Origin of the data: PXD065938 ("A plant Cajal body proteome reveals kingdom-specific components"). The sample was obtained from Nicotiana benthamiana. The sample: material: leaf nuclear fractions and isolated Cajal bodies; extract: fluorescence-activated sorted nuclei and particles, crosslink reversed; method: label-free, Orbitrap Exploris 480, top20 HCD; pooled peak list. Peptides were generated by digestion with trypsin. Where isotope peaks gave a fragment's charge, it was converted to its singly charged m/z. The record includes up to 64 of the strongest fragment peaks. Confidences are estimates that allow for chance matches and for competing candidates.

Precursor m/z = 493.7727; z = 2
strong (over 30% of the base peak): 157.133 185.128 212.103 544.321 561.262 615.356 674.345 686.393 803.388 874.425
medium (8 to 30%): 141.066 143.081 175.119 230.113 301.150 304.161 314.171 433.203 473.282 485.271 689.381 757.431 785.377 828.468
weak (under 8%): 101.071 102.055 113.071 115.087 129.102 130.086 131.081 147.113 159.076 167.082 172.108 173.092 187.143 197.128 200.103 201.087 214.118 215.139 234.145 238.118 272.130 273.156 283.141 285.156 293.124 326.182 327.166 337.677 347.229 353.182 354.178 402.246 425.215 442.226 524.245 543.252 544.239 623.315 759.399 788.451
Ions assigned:
a2	131.081
b2-H2O	141.066
b2	159.076
y1	175.119
b3-H2O	212.103
internal AAA	214.118
b3	230.113
a4	273.156
b4-H2O	283.141
internal AAAA	285.156
b4	301.150
b5-H2O	354.178
y3	402.246
b6-H2O	425.215
y4	473.282
y5	544.321
y6	615.356
y7	686.393
y8	757.431
y9	828.468
Peptide call: GTAAAAAANLR - very high
Mods: none | Monoisotopic mass: 985.5305 Da | Precursor error: +0.4 ppm | Matched intensity: 36% | Bond coverage: 8 of 10 | Measured neutral mass: 985.531 Da | Order not shown by the fragments: G1-T2, N9-L10